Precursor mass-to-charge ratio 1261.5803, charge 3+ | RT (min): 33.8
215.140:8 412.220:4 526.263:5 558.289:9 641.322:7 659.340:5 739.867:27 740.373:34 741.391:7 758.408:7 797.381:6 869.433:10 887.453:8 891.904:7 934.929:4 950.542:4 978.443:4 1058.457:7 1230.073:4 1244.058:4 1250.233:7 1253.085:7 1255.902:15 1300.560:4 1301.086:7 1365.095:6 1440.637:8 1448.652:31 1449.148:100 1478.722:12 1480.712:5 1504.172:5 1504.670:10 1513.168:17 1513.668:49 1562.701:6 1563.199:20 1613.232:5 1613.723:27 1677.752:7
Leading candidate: LTSQQTVEPAQNQEIC[Carbamidomethyl]SSGMDPNSDDSSRNLFVK
P(correct): 90%
Formula: C154H248N46O61S2
Calculated monoisotopic mass: 3781.7159 Da
Precursor error: +0.8 ppm
Backbone bonds with an ion: 12 of 33
Precursor neutral mass: 3781.719 Da
Order not fixed by the main ion series: L1-T2, S3-Q5, P9-Q11, N12-I15, S18-M20, P22-D26, S27-K34
Peak assignments: 215.140 b2, 412.220 b4-H2O, 558.289 b5, 641.322 b6-H2O, 659.340 b6, 739.867 y13 2+, 740.373 y13 2+ isotope, 758.408 b7, 797.381 y14 2+, 869.433 b8-H2O, 887.453 b8, 934.929 y17 2+, 950.542 y8, 978.443 y18 2+, 1058.457 y19 2+, 1255.902 parent-NH3 3+, 1300.560 y23 2+, 1448.652 y26 2+, 1449.148 y26 2+ isotope, 1478.722 y13, 1504.172 y27-H2O 2+, 1504.670 y27-NH3 2+, 1513.168 y27 2+, 1513.668 y27 2+ isotope, 1562.701 y28 2+, 1563.199 y28 2+ isotope, 1613.232 y29 2+

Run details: The fragments were produced by HCD. These are synthetic peptides, not a digest.